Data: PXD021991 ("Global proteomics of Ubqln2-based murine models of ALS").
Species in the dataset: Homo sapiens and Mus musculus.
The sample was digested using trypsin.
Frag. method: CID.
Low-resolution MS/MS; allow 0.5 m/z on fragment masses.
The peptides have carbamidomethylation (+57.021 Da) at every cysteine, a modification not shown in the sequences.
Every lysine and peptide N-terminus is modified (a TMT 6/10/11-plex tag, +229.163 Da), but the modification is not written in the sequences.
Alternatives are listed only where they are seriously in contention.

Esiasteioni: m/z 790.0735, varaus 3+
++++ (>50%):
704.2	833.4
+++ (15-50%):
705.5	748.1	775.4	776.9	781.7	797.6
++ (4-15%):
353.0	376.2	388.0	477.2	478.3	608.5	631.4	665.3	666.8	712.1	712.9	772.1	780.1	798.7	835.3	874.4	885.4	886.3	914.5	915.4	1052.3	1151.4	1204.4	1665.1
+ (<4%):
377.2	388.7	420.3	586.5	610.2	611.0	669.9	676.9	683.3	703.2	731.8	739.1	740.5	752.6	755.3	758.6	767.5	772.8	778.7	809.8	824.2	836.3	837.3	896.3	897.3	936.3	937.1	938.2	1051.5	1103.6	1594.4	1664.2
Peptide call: ENLDALGSCYAAVAPCAK
Conf.: highly likely
Modified residues: only the fixed ones
Calculated monoisotopic mass: 2367.1968 Da
Error: +0.8 ppm
Observed mass: 2367.199 Da
Stretches of unproven order: E1-A5, G7-Y10, P15-A17
Assignments:
376.2  y1
704.2  y4
353.0  y4²⁺
775.4  y5
874.4  y6
772.1  b5
885.4  b6
676.9  b10²⁺
712.1  b11²⁺
748.1  b12²⁺
797.6  b13²⁺
705.5  y11-NH3²⁺
683.3  b4-H2O
755.3  b5-NH3
377.2  y1 M+1
886.3  b6 M+1